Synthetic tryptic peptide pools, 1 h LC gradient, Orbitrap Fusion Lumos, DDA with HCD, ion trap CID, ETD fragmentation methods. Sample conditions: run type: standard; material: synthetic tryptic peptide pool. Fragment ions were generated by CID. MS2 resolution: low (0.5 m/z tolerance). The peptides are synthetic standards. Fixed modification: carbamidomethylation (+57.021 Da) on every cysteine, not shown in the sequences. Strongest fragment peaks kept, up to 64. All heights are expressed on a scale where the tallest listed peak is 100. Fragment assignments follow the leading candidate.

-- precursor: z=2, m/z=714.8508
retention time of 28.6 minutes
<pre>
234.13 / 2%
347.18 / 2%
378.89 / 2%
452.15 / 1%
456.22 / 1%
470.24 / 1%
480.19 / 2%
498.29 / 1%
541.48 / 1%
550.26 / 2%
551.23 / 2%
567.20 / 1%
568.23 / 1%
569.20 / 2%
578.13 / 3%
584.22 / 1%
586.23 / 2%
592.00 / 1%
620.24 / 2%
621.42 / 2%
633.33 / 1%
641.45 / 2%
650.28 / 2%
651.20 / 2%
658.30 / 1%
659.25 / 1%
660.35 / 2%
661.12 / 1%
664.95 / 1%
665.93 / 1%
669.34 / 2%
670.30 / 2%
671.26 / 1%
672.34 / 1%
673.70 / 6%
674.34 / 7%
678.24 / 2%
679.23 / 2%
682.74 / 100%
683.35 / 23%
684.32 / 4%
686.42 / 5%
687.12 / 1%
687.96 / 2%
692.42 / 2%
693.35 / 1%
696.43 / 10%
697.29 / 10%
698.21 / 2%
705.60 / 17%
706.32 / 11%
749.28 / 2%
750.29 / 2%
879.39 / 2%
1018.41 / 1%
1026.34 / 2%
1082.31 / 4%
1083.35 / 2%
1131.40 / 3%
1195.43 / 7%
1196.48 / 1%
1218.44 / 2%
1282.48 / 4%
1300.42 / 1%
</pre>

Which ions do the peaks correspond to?
879.39: y7+ | 578.13: y9++ | 1082.31: b8+ | 1195.43: b9+ | 1282.48: b10+ | 705.60: precursor-H2O++ | 1083.35: b8+ iso1 | 1196.48: b9+ iso1

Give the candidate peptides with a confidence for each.
1. WSFERM[Oxidation]TQLSK (confident, 99%)